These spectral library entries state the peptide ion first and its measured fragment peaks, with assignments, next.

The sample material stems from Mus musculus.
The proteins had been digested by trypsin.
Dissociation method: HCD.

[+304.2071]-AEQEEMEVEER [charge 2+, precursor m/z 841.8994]
158.093	6	y1-NH3
175.120	43	y1
181.617	5	?
230.171	15	?
233.181	6	?
241.083	6	internal EE-H2O
259.093	7	internal EE
261.091	6	internal EM
269.125	5	?
287.136	7	y2-NH3
304.163	53	y2
305.215	14	whole tag
348.258	9	a1
376.253	24	b1
381.703	4	?
387.152	6	internal EQE
398.168	7	?
433.206	8	y3
444.283	10	?
444.784	13	?
446.224	9	?
451.321	9	?
491.832	10	?
505.296	20	b2
532.274	31	y4
633.354	15	b3
661.317	6	y5
762.397	21	b4
783.955	4	?
792.358	31	y6
792.961	58	?
801.967	12	?
832.894	7	precursor-H2O++
833.386	5	precursor-NH3++
891.440	40	b5
921.400	24	y7
1022.480	14	b6
1050.443	12	y8
1123.529	5	a7
1151.523	31	b7
1160.491	5	y9-H2O
1161.477	8	y9-NH3
1178.502	26	y9
1250.592	11	b8
1289.534	5	y10-H2O
1307.545	22	y10
1378.583	12	?
1379.633	11	b9
1424.777	6	?
1428.792	7	?
1450.618	6	?
1453.627	17	?
1504.630	16	?
1507.640	7	?
1508.652	13	?
1510.649	17	?
1521.655	57	?
1522.654	82	?
1525.666	58	?
1526.668	69	?
1527.672	100	?
1552.656	5	?
1555.667	5	?
1556.670	5	?
Reliability: 99%

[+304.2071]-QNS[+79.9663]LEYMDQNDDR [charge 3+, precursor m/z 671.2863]
119.050	5	?
136.076	74	Imm-Y
155.118	6	?
158.093	4	y1-NH3
175.120	38	y1
181.619	3	?
184.072	6	?
219.113	17	?
224.140	5	?
235.108	3	?
244.093	5	internal DQ
247.075	3	internal MD
247.108	6	?
265.119	8	?
267.117	16	?
269.161	11	?
273.120	5	y2-NH3
290.147	46	y2
300.160	9	?
305.215	9	whole tag
308.673	43	?
322.242	5	?
328.707	8	?
334.191	3	?
341.110	3	?
342.705	18	?
351.218	100	?
365.215	9	?
405.174	7	y3
405.279	7	a1
429.737	9	?
433.274	54	b1
450.301	9	?
502.191	6	y4-NH3
519.217	17	y4
530.291	4	b2-NH3
547.317	31	b2
548.374	3	?
616.339	70	b3-H3PO4
629.265	7	y5-H2O
630.250	17	y5-NH3
647.276	48	y5
701.428	12	?
729.423	33	b4-H3PO4
745.278	7	y6-NH3
762.303	70	y6
830.471	8	?
858.466	47	b5-H3PO4
876.322	4	y7-NH3
876.477	4	?
893.344	44	y7
917.452	5	?
956.443	19	b5
994.538	3	?
1021.530	6	b6-H3PO4
1022.532	7	b6-H3PO4 iso1
1039.389	3	y8-NH3
1040.385	4	y8-NH3 iso1
1056.407	32	y8
1057.410	43	?
1167.439	5	y9-H2O
1168.440	9	?
1185.450	10	y9
1186.452	17	?
Reliability: 99%

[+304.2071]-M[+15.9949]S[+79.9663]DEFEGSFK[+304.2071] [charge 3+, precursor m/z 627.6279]
120.081	100	Imm-F
169.061	4	?
181.618	6	?
207.113	9	?
226.629	3	?
230.171	7	?
231.113	4	?
233.181	3	?
249.124	9	internal EF-CO
277.119	12	internal EF
282.661	5	?
295.651	4	?
299.699	7	y2++
304.656	5	?
305.215	11	whole tag
318.654	16	?
334.140	4	internal FEG
337.712	4	?
338.214	6	?
357.157	4	?
362.721	4	y4-H2O++
374.170	7	?
383.175	10	?
388.289	6	?
392.702	3	?
424.701	9	?
433.707	7	?
451.321	93	y1
452.251	10	b1
496.278	4	?
521.272	4	b2-H3PO4
522.358	3	?
572.301	9	?
590.331	3	?
595.001	23	?
598.390	41	y2
601.005	4	?
636.300	18	b3-H3PO4
670.278	4	b3-CH4SO
673.349	6	?
685.422	16	y3
701.344	16	?
704.418	3	?
724.433	8	y4-H2O
734.277	15	b3
737.348	7	?
742.444	42	y4
765.342	48	b4-H3PO4
771.326	3	?
783.354	4	?
799.321	9	b4-CH4SO
811.929	7	?
813.435	4	?
820.419	4	?
835.325	6	a4
848.412	5	?
853.475	8	y5-H2O
863.319	48	b4
871.486	10	y5
884.417	5	?
912.411	12	b5-H3PO4
982.393	3	a5
1010.388	7	b5
1041.453	3	b6-H3PO4
Reliability: 99%